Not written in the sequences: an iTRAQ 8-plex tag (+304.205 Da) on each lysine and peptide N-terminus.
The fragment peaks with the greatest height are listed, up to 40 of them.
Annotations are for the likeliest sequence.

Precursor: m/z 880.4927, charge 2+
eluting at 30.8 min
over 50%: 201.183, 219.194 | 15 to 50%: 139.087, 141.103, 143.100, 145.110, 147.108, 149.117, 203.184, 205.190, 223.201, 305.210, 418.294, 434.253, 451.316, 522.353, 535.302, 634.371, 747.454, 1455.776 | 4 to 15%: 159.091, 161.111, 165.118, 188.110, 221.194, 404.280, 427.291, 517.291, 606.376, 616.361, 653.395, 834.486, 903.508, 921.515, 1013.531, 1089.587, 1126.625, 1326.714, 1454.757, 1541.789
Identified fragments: 159.091 (immonium W); 305.210 (whole tag); 434.253 (b1); 451.316 (y1); 517.291 (b2-H2O); 522.353 (y2); 535.302 (b2); 606.376 (a3); 616.361 (b3-H2O); 634.371 (b3); 653.395 (y3); 747.454 (b4); 834.486 (b5); 903.508 (b6-H2O); 921.515 (b6); 1013.531 (y6); 1089.587 (b7-H2O); 1126.625 (y7)
Suggested sequence: ETVLSSWMAK
Confidence: near certain, 99%
Modifications: only the fixed ones | Elemental formula: C65[13C]14H130N18[15N]2O22S | Calculated monoisotopic mass: 1758.9800 Da | Explained intensity: 35% | Backbone bonds with an ion: 9 of 9 | Neutral mass: 1758.971 Da

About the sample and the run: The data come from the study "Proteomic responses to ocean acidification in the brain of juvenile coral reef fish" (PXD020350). Species: Acanthochromis polyacanthus. Sample details: material: whole brain; time: juvenile, 5 weeks old; extract: protein, tryptic peptides, SCX fractionated; mixed channels: control and elevated CO2 (short-term, long-term, inter-generational) for sensitive and tolerant parental phenotypes. For digestion, trypsin was used. The mass spectrometer was Q Exactive HF.